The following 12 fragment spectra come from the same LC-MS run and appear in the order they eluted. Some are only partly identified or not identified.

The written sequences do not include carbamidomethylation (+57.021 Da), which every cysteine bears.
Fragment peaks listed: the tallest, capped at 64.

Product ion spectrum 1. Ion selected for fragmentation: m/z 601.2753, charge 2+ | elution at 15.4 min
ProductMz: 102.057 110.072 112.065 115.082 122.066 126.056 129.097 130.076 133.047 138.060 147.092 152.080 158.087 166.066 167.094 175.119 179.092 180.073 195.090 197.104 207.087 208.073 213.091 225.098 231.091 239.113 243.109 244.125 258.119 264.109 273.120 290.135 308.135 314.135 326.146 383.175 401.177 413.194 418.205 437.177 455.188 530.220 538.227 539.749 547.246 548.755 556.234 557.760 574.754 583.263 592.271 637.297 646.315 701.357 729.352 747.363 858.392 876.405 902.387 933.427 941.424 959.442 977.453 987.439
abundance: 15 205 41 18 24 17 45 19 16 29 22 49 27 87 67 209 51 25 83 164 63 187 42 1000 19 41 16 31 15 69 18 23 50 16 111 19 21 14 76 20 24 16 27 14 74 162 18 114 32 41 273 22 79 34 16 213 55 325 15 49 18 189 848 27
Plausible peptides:
* SHTETVEQDR (0.99)
PTMs: none
Molecular formula: C47H76N16O21
Error: -0.9 ppm
Annotation:
mz,ion
110.07,H immonium
175.12,y1
197.10,a2
207.09,b2-H2O
225.10,b2
239.11,int(HT)
273.12,y2-NH3
308.14,b3-H2O
326.15,b3
401.18,y3-NH3
418.21,y3
437.18,b4-H2O
455.19,b4
530.22,y4-NH3
538.23,b5-H2O
547.25,y4
548.76,y9-H2O²⁺
556.23,b5
557.76,y9²⁺
592.27,prec-H2O²⁺
637.30,b6-H2O
646.32,y5
729.35,y6-H2O
747.36,y6
858.39,y7-H2O
876.41,y7
959.44,y8-H2O
977.45,y8

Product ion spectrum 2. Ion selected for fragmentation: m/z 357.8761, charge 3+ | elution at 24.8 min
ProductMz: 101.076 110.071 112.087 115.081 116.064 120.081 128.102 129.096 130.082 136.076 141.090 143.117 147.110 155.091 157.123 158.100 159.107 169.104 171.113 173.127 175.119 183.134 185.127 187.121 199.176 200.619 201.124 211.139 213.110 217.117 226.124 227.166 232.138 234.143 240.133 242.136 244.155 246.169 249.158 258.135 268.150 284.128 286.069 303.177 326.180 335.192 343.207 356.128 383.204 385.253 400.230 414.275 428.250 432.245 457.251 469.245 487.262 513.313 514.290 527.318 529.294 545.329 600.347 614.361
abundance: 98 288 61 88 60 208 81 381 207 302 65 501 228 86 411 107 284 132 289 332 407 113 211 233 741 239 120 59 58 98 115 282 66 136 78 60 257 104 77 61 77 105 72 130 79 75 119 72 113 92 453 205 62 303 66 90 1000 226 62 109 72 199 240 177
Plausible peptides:
* TIVSGTLPQR (0.80)
Annotation:
mz,ion
112.09,R-NH3 immonium
175.12,y1
200.62,y3²⁺
201.12,y3²⁺ isotope
303.18,y2
383.20,y3-NH3
400.23,y3
513.31,y4
614.36,y5

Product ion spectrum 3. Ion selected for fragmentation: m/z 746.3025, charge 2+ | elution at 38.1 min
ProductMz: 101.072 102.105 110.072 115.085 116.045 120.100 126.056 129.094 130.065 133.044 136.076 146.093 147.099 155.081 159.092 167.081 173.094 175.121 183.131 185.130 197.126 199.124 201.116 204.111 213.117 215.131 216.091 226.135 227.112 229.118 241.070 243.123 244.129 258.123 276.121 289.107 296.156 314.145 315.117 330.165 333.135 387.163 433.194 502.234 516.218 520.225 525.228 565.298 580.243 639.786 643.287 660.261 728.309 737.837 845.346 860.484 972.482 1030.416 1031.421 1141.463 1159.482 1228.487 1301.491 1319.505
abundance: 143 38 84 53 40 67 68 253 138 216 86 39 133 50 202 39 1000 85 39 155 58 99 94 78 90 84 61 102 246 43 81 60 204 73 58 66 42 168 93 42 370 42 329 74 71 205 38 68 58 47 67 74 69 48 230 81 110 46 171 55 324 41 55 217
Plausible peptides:
* KPECQSDWQCPG (0.75)
Annotation:
mz,ion
101.07,Q immonium
133.04,C(cam) immonium
155.08,y2-H2O
159.09,W immonium
173.09,y2
516.22,b8²⁺
580.24,b9²⁺
643.29,b5
660.26,b10²⁺
845.35,b7
1031.42,b8
1141.46,b9-H2O
1159.48,b9
1301.49,b10-H2O
1319.51,b10

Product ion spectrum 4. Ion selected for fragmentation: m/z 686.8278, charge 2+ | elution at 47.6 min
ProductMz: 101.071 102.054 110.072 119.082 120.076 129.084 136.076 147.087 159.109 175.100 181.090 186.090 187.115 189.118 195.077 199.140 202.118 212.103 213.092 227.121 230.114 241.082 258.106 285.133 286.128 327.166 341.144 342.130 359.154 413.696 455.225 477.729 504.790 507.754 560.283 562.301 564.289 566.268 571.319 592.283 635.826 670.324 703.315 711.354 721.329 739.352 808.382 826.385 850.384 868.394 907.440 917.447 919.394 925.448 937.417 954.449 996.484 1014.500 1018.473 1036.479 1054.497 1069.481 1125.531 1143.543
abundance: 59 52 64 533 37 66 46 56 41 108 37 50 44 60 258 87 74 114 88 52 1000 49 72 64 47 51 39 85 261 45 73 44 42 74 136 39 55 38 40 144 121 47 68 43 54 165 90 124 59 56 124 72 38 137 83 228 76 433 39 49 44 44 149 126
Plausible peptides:
* TQEPTQQHFSVA (0.85)
PTMs: none
Molecular formula: C59H89N17O21
Error: -0.6 ppm
Annotation:
mz,ion
101.07,Q immonium
102.05,E immonium
110.07,H immonium
202.12,a2
212.10,b2-H2O
230.11,b2
258.11,int(QE)
285.13,int(HF)
327.17,int(PTQ)
341.14,b3-H2O
342.13,b3-NH3
359.15,b3
455.23,int(PTQQ)
507.75,y9²⁺
560.28,y5
592.28,int(PTQQH)
670.32,y6-H2O
739.35,int(PTQQHF)
917.45,y8
996.48,y9-H2O
1014.50,y9
1125.53,y10-H2O
1143.54,y10

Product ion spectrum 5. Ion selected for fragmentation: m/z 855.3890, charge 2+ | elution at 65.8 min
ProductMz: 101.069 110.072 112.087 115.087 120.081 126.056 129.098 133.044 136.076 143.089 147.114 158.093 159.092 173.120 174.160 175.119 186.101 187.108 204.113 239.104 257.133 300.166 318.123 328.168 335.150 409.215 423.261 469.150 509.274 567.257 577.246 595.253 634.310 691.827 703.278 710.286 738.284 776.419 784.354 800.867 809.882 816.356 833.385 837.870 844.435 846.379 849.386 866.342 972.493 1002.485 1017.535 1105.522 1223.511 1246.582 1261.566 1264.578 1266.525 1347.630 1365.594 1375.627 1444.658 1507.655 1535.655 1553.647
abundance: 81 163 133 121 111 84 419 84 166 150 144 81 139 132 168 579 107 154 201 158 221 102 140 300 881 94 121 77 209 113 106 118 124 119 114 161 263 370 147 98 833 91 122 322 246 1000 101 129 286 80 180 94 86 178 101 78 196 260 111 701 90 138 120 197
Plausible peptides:
* AAGGAVCEQPLGLECR and a sodium ion in place of a proton (+21.982 Da), position not fixed by the fragments (0.40)
Annotation:
mz,ion
101.07,Q immonium
112.09,R-NH3 immonium
115.09,a2
133.04,C(cam) immonium
158.09,y1-NH3
175.12,y1
318.12,y2-NH3
335.15,y2
409.22,b6-H2O
710.29,a8
738.28,b8
784.35,y14²⁺
844.44,y7
846.38,prec-H2O²⁺
866.34,b9
972.49,y8
1246.58,b13
1266.53,y10-NH3
1347.63,a14
1365.59,y11-NH3
1375.63,b14
1507.66,a15
1535.66,b15

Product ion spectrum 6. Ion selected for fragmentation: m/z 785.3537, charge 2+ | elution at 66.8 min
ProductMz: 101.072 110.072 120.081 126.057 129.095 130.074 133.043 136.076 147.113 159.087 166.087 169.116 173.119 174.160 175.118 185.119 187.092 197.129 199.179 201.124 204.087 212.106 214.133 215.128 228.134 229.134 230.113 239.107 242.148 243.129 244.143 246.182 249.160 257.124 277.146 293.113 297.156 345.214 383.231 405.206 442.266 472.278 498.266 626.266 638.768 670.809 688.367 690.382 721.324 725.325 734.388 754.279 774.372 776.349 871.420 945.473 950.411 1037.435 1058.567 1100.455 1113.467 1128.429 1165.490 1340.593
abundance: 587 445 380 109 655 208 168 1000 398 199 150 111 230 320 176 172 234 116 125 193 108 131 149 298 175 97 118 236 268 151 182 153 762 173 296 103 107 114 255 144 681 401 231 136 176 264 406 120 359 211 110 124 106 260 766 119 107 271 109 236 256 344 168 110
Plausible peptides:
* GATGGLCDLTCPPTK with a sodium ion in place of a proton (+21.982 Da); the site is not settled (0.90)
Annotation:
mz,ion
101.07,a2
133.04,C(cam) immonium
147.11,y1
212.11,b3-H2O
228.13,int(GGL)
230.11,b3
345.21,y3
442.27,y4
721.32,y13²⁺
754.28,b8
776.35,prec-H2O²⁺
1113.47,y9
1340.59,y12

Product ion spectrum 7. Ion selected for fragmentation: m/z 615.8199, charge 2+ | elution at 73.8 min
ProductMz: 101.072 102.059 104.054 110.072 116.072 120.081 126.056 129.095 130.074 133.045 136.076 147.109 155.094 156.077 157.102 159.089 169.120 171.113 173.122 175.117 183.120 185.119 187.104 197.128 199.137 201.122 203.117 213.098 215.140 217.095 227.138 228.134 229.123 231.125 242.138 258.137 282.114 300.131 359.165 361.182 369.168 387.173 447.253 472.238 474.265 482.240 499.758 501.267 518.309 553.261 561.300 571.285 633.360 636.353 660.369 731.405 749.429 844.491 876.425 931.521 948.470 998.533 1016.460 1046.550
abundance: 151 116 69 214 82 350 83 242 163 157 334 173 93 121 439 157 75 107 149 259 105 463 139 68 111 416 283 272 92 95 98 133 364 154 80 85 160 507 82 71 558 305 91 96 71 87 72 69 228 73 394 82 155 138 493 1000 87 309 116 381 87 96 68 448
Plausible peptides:
* SPDSLAVSLGER (0.99)
PTMs: none
Molecular formula: C51H87N15O20
Error: +0.1 ppm
Annotation:
mz,ion
175.12,y1
361.18,y3
474.27,y4
553.26,b6-H2O
561.30,y5
660.37,y6
731.41,y7
844.49,y8
931.52,y9
1046.55,y10

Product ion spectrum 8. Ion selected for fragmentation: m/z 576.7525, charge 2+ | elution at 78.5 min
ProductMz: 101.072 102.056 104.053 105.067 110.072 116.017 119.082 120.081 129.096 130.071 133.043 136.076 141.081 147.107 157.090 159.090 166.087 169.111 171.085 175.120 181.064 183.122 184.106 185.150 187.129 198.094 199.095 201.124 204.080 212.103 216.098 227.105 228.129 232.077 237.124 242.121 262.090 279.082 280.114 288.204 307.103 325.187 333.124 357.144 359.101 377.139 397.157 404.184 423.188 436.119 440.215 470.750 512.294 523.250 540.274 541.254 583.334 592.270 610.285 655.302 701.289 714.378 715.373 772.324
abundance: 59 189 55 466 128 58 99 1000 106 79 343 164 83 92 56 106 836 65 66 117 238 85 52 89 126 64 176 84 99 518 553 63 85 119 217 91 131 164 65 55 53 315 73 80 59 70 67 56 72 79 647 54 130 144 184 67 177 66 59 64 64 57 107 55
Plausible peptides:
* SQPNLDTCAF (0.99)
PTMs: only the fixed ones
Molecular formula: C48H73N13O18S
Error: -1.1 ppm
Annotation:
mz,ion
101.07,Q immonium
120.08,F immonium
133.04,C(cam) immonium
166.09,y1
216.10,b2
237.12,y2
325.19,int(PNL)
333.12,int(TCA)
397.16,y3
440.22,int(PNLD)
523.25,b5-NH3
540.27,b5
655.30,b6
701.29,int(PNLDTC)

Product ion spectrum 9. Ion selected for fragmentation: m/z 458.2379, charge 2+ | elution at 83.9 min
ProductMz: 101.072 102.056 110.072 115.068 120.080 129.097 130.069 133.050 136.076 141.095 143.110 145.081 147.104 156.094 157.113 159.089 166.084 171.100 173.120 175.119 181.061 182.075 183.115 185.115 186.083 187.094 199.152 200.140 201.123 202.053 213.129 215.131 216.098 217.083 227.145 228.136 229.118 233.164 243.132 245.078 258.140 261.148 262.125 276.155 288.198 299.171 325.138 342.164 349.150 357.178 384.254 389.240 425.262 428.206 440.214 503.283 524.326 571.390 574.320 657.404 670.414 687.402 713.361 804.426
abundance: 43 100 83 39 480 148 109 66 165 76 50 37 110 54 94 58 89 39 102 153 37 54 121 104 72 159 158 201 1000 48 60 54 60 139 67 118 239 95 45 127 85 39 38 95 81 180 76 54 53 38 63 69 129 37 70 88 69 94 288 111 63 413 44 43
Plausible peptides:
* EDFVHLR (0.65)
Annotation:
mz,ion
102.06,a1
110.07,H immonium
120.08,F immonium
175.12,y1
217.08,a2
245.08,b2
288.20,y2
425.26,y3
524.33,y4

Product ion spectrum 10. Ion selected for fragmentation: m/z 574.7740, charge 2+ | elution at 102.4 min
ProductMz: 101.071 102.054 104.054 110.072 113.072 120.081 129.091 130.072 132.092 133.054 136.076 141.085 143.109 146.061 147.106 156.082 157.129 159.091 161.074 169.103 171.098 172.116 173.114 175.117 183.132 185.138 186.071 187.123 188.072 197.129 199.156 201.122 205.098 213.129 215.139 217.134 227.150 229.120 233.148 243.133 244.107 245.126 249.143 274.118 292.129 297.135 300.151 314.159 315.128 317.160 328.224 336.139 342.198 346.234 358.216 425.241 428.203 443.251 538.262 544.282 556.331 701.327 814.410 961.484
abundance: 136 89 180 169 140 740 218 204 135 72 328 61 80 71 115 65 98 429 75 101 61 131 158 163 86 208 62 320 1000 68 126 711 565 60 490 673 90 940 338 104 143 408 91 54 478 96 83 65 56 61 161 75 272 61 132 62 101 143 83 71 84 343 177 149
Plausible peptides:
* MLLADQGQSW (0.80)
Annotation:
mz,ion
101.07,Q immonium
104.05,M immonium
159.09,W immonium
205.10,y1
217.13,a2
274.12,y2-H2O
292.13,y2
358.22,b3
544.28,b5

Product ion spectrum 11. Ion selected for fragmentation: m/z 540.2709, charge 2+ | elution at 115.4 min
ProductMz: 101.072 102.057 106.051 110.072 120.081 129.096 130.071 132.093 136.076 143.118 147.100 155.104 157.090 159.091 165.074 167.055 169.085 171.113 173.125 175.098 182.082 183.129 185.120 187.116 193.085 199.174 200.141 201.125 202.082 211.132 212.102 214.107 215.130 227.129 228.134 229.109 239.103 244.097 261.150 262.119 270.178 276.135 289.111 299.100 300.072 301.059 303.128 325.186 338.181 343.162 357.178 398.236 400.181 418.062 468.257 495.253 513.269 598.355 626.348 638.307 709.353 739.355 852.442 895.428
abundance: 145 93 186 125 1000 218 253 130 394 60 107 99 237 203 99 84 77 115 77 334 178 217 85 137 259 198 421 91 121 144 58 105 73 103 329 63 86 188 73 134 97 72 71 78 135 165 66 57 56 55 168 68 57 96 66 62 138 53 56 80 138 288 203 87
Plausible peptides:
* LGVQDLFNSS (0.90)
PTMs: none
Molecular formula: C47H74N12O17
Error: -2.1 ppm
Annotation:
mz,ion
101.07,Q immonium
106.05,y1
120.08,F immonium
143.12,a2
171.11,b2
193.09,y2
270.18,b3
289.11,y3-H2O
343.16,int(VQD)
357.18,int(QDL)
398.24,b4
400.18,int(GVQD)
495.25,b5-H2O
513.27,b5
598.36,a6
626.35,b6

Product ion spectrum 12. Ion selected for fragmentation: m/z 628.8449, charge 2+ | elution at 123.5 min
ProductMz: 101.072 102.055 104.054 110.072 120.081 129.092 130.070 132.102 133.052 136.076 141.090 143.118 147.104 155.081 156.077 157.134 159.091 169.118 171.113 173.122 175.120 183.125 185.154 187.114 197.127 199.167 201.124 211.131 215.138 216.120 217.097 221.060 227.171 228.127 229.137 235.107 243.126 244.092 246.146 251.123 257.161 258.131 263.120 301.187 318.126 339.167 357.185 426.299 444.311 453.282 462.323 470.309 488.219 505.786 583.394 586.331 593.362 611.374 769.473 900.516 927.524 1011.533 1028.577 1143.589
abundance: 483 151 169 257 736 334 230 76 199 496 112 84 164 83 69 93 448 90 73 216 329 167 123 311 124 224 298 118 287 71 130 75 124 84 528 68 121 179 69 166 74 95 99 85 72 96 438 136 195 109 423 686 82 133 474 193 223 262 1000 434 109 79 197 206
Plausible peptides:
* IDQMWLPVVR (0.99)
PTMs: none
Molecular formula: C58H93N15O14S
Error: +0.4 ppm
Annotation:
mz,ion
101.07,Q immonium
104.05,M immonium
159.09,W immonium
175.12,y1
201.12,a2
257.16,y2-NH3
339.17,b3-H2O
453.28,y4-NH3
470.31,y4
488.22,b4
583.39,y5
769.47,y6
900.52,y7
1028.58,y8

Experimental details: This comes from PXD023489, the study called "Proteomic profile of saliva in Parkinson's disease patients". This sample is of Homo sapiens origin. Saliva in urea buffer, reduced with TCEP, alkylated with IAA, SP3 bead cleanup, trypsin/Lys-C digestion; nanoAcquity BEH C18 nanoLC (160 min gradient) coupled to Q Exactive, data-dependent top-12, label-free. Sample details: material: saliva. Proteins were proteolysed with trypsin. Mass spectrometer: Q Exactive.